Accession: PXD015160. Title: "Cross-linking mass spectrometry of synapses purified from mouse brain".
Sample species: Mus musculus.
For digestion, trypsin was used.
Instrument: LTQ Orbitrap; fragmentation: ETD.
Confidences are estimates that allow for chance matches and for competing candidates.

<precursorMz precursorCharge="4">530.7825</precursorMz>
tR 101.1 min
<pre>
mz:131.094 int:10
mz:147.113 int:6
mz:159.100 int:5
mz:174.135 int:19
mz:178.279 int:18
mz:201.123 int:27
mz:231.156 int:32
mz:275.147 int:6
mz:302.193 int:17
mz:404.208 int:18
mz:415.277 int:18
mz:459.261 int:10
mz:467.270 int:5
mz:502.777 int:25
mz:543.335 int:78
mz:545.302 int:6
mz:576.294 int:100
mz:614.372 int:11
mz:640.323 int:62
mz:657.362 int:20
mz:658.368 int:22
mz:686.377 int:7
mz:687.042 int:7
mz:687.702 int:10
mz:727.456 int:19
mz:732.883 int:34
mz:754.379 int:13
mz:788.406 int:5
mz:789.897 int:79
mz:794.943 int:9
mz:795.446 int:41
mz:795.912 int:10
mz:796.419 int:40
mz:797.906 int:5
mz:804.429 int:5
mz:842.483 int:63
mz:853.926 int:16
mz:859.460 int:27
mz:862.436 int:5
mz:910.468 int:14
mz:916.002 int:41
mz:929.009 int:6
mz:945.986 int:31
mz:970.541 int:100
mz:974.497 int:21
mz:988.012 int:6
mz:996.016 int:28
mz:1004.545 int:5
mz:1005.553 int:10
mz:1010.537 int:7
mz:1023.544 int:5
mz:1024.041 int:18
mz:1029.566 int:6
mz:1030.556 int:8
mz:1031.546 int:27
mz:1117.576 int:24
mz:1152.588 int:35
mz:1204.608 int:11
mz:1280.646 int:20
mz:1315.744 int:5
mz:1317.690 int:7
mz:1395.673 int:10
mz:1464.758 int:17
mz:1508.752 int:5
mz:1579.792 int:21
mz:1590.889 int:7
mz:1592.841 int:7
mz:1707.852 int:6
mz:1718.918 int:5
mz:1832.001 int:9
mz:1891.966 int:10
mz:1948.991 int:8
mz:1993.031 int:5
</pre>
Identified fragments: 147.113 -> y1 +K, 131.094 -> z1 +K, 404.208 -> z3 +LC[Carbamidomethyl], 657.362 -> z5 +RP, 804.429 -> z6 +F, 459.261 -> z7(2+) +L, 1004.545 -> z8 +S, 502.777 -> z8(2+), 576.294 -> z9(2+) +M[Oxidation], 640.323 -> z10(2+) +Q, 754.379 -> z12(2+) +ID, 789.897 -> z13(2+) +A, 853.926 -> z14(2+) +Q, 910.468 -> z15(2+) +L, 945.986 -> z16(2+) +A, 974.497 -> z17(2+) +G, 174.135 -> c1 +R, 231.156 -> c2 +G, 302.193 -> c3 +A, 415.277 -> c4 +L, 543.335 -> c5 +Q, 614.372 -> c6 +A, 727.456 -> c7 +I, 842.483 -> c8 +D, 970.541 -> c9 +Q, 1117.576 -> c10 +M[Oxidation], 1204.608 -> c11 +S, 1317.690 -> c12 +L, 1464.758 -> c13 +F, 732.883 -> c13(2+), 859.460 -> c15(2+) +RP, 916.002 -> c16(2+) +L, 996.016 -> c17(2+) +C[Carbamidomethyl], 658.368 -> z5+H, 1005.553 -> z8+H, 1152.588 -> z9+H, 1280.646 -> z10+H, 1395.673 -> z11+H, 1508.752 -> z12+H, 1579.792 -> z13+H, 1707.852 -> z14+H, 1891.966 -> z16+H, 1948.991 -> z17+H
Best candidate: RGALQAIDQM[Oxidation]SLFRPLC[Carbamidomethyl]K
Chance of being right: 99%
Modified residues: oxidation on M10 and carbamidomethylation on C17
Formula: C91H154N28O26S2
Theoretical neutral mass: 2119.1030 Da
Precursor error: -1.0 ppm
Protein match: 2-hydroxyacyl-CoA lyase 2 (Ilvbl, Q8BU33)
Protein positions: 157-174
Neutral mass: 2119.101 Da
Order taken from the database: R14-P15